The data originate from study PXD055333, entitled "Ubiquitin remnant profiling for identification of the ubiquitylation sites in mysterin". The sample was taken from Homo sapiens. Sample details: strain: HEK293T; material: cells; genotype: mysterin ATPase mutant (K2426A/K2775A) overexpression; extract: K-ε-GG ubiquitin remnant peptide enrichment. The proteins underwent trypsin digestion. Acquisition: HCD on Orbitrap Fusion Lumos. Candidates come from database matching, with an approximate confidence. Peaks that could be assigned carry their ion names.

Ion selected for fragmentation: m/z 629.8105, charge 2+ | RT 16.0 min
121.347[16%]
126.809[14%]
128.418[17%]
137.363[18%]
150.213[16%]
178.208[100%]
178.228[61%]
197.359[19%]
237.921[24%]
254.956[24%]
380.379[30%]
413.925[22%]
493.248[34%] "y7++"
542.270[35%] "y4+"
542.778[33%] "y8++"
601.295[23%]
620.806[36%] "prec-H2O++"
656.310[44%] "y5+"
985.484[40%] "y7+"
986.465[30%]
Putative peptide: SSVSK[GG]NHTER
Certainty: strong
Modifications: a diglycine remnant of ubiquitin on K5 | Calculated mass: 1257.6062 Da | Precursor error: +0.2 ppm | Intensity explained: 35% | Backbone bonds with an ion: 4 of 9 | Order not fixed by the main ion series: S4-K5, H7-R10